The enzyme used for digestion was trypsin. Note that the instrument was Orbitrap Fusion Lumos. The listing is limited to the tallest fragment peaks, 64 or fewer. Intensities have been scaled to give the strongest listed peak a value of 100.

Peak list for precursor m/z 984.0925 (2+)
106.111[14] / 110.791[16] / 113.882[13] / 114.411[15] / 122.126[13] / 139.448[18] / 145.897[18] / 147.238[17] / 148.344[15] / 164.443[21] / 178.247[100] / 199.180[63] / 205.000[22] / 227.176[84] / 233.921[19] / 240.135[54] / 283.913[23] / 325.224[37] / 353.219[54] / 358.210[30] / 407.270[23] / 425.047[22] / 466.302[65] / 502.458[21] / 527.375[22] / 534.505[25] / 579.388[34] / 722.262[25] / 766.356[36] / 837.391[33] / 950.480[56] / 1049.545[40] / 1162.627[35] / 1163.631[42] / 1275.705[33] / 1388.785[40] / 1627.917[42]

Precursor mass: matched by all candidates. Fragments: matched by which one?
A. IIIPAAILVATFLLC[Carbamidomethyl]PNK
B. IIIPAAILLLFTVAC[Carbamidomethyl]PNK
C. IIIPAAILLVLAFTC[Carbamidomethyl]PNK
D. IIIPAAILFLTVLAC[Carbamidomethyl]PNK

Option C, IIIPAAILLVLAFTC[Carbamidomethyl]PNK.

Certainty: high, 99%
Peak identities: 199.18 [a2]; 227.18 [b2]; 240.14 [PAA internal]; 353.22 [IPAA internal]; 358.21 [y3]; 466.30 [PAAIL internal]; 579.39 [b6]; 766.36 [y6]; 837.39 [y7]; 950.48 [y8]; 1049.55 [y9]; 1162.63 [y10]; 1163.63 [y10 13C]; 1275.71 [y11]; 1388.79 [y12]; 1627.92 [y15]